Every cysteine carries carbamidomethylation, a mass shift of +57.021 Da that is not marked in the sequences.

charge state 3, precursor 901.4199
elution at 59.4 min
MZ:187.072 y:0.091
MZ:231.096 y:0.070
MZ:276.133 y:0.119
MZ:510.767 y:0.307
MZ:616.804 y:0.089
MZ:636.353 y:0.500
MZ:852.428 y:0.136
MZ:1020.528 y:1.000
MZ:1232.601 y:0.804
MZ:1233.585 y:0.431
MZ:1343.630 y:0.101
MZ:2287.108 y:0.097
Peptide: ADGGEFAAFTEVFQPDPASEPNIHR (0.60)
Peak assignments:
MZ:187.072 y:0.091 label:b2
MZ:231.096 y:0.070 label:internal-TE
MZ:276.133 y:0.119 label:internal-FQ
MZ:510.767 y:0.307 label:y9²⁺
MZ:616.804 y:0.089 label:y11²⁺
MZ:636.353 y:0.500 label:y5
MZ:852.428 y:0.136 label:y7
MZ:1020.528 y:1.000 label:y9
MZ:1232.601 y:0.804 label:y11
MZ:1233.585 y:0.431 label:?
MZ:1343.630 y:0.101 label:y12-NH3
MZ:2287.108 y:0.097 label:?

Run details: The specimen is from Caulobacter vibrioides. Sample conditions: strain: NA1000 derivative; material: cells; extract: anti-FLAG co-immunoprecipitation after formaldehyde crosslinking. The protein sample was treated with trypsin for digestion. Spectra from Q Exactive Plus, fragmentation method HCD.